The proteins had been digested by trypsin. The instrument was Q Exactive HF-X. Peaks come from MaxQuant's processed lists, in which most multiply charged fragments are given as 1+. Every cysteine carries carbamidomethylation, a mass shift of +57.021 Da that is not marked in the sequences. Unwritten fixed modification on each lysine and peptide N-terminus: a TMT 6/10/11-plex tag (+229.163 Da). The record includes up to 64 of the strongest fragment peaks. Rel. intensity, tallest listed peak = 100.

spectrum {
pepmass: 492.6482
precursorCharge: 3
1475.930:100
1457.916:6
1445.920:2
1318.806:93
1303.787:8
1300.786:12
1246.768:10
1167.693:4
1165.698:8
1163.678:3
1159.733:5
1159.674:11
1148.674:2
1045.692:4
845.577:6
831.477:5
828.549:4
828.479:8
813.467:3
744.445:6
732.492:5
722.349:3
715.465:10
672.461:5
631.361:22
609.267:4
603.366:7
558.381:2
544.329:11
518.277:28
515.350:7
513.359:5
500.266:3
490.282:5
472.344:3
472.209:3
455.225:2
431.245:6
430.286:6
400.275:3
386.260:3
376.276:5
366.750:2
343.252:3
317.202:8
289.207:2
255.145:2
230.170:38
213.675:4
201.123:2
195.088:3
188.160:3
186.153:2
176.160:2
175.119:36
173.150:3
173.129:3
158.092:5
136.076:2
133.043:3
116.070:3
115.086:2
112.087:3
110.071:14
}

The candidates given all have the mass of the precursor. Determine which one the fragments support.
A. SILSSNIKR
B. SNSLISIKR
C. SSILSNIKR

B

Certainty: 0.99
Peak labels: 1475.930 (p), 230.170 (cleaved tag), 175.119 (y1), 518.277 (b3), 631.361 (b4), 715.465 (y4-NH3), 317.202 (b1), 515.350 (y2-NH3), 603.366 (a4), 431.245 (b2), 845.577 (y5), 744.445 (b5), 158.092 (y1-NH3), 490.282 (a3), 732.492 (y4), 831.477 (b6), 1159.733 (y8), 1045.692 (y7), 828.549 (y5-NH3), 112.087 (imm(R-NH3)), 500.266 (b3-H2O), 813.467 (b6-H2O), 558.381 (internal SIK), 289.207 (a1), 366.750 (y4 2+)